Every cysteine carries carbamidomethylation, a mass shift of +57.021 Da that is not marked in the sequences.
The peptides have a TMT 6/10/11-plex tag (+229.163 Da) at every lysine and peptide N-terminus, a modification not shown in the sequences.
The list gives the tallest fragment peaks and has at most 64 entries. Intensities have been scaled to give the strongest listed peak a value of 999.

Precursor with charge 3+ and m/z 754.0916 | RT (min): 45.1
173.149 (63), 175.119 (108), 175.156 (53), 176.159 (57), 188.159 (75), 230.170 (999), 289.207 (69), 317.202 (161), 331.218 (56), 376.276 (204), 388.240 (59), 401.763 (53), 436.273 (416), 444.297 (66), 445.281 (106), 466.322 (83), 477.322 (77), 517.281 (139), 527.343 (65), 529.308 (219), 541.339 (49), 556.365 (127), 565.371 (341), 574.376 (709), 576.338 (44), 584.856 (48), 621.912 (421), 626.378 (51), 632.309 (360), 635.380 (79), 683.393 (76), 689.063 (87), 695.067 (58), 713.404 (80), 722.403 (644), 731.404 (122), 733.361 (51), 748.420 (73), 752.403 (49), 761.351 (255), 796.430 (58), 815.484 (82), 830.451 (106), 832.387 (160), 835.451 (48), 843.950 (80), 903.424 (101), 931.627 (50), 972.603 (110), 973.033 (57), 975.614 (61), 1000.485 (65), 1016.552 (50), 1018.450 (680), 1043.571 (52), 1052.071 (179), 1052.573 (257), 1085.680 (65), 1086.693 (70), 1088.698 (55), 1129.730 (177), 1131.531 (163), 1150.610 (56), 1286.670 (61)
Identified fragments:
y(1)	376.276
y(2)	477.322
y(3)	574.376
y(4)	931.627
y(4)++	466.322
y(6)	1129.730
y(6)++	565.371
y(7)++	621.912
b(1)	317.202
b(2)	388.240
b(3)	517.281
b(4)	632.309
b(5)	761.351
b(6)	832.387
b(7)	903.424
b(8)	1018.450
b(9)	1131.531
b(12)++	843.950
y(3)-H2O	556.365
a(1)	289.207
a(5)	733.361
precursor-NH3+++	748.420
cleaved tag	230.170
Peptide call: SAEDEAADLPTKPTK (prob. 99%)
Modifications: only the fixed ones; Chemical formula: C90[13C]12H169N20[15N]3O33; Monoisotopic mass: 2259.2567 Da; Precursor error: -1.6 ppm; Organism: Mus musculus; Measured neutral mass: 2259.253 Da; Stretches of unproven order: P10-T11

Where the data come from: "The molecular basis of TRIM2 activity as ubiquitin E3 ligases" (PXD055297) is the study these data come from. Organisms in this study: Homo sapiens and Mus musculus. Sample conditions: method: TMT isobaric labelling, high pH reversed-phase fractionation, nanoLC-MS/MS DDA; fraction: fraction 10. Digested with trypsin. Method used for fragmentation: HCD.